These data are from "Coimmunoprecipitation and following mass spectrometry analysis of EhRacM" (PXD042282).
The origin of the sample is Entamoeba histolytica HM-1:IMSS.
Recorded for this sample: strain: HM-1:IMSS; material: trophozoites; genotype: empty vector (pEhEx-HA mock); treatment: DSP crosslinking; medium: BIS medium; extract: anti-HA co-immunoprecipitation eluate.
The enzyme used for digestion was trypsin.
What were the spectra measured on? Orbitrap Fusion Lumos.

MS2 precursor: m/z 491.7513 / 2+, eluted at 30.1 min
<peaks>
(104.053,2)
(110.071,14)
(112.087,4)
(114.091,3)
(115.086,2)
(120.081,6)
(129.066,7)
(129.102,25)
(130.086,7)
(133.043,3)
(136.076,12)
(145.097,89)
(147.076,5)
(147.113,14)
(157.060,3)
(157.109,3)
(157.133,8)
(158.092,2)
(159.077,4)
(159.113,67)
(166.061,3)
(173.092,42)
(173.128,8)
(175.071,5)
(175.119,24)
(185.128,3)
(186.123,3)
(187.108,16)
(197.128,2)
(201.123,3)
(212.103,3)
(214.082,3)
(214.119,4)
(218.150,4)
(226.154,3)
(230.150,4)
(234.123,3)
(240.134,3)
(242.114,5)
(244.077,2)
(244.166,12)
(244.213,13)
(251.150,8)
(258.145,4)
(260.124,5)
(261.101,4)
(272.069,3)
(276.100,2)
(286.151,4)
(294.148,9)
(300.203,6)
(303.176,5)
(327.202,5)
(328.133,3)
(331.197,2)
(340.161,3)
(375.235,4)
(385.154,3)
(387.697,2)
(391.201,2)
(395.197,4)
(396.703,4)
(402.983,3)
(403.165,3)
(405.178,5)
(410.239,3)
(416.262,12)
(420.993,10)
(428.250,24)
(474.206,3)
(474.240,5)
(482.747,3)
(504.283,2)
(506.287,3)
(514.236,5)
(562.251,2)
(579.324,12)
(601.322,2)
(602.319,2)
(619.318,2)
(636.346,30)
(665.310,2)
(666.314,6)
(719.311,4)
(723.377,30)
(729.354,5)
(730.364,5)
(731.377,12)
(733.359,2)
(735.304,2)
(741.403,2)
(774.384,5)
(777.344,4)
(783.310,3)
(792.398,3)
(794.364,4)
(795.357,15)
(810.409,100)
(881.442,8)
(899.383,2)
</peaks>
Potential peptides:
1. TASSGYLQR | confident, 99%
PTMs: none
Molecular formula: C41H67N13O15
Monoisotopic mass: 981.4880 Da
Precursor error: +0.1 ppm
Matched intensity: 47%
Bond coverage: 8 of 8
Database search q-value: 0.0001
Protein: DNA-directed RNA polymerase subunit (EHI_095890, C4M3E6)
Residues: 970-978
Organism: Entamoeba histolytica
Marked peaks: {"810.409": "y7", "145.097": "a2", "173.092": "b2", "636.346": "y5", "723.377": "y6", "175.119": "y1", "136.076": "imm(Y)", "416.262": "y3", "579.324": "y4", "881.442": "y8", "303.176": "y2", "175.071": "internal SS", "260.124": "b3", "147.076": "internal SS-CO", "242.114": "b3-H2O", "286.151": "y2-NH3", "112.087": "imm(R-NH3)", "159.077": "internal AS", "396.703": "y7-H2O^2", "157.060": "internal SS-H2O", "792.398": "y7-H2O", "157.109": "y1-H2O", "482.747": "prec-H2O^2", "158.092": "y1-NH3", "619.318": "y5-NH3"}